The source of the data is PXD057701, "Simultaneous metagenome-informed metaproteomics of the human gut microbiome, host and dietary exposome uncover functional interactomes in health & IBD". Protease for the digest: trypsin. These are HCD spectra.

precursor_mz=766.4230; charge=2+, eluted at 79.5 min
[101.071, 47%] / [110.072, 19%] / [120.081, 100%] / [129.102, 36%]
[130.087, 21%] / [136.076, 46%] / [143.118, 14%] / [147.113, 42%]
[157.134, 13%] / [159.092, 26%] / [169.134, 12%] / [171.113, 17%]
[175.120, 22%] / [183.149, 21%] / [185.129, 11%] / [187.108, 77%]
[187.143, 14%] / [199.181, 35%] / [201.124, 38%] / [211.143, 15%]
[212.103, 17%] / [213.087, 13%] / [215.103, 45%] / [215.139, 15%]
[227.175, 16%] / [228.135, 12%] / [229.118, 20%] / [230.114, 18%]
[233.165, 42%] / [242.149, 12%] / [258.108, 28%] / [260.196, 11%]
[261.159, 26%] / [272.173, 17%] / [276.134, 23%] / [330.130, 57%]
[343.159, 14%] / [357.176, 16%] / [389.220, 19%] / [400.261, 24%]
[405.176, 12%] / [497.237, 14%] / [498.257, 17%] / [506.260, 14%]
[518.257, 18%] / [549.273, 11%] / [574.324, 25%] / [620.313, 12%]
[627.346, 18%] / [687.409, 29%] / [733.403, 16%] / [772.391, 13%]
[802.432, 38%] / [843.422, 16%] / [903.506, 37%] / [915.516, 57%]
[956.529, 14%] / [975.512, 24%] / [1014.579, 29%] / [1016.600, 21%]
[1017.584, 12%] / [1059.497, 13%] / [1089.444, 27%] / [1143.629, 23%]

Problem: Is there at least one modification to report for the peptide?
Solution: No reportable modification.

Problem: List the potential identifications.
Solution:
  IFQEVIDLGGEAIK (prob. 99%)

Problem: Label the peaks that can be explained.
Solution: immonium F at 120.081, y9 at 915.516, immonium Q at 101.071, a2 at 233.165, y1 at 147.113, y8 at 802.432, y1-H2O at 129.102, y10 at 1014.579, y7 at 687.409, int. GEA at 258.108, b2 at 261.159, y6 at 574.324, y11 at 1143.629, y1-NH3 at 130.087, b3 at 389.220, y12-H2O^2 at 627.346, b4 at 518.257, int. QEV at 357.176, int. DLGG at 343.159, int. LGG at 228.135, int. FQE at 405.176, y2 at 260.196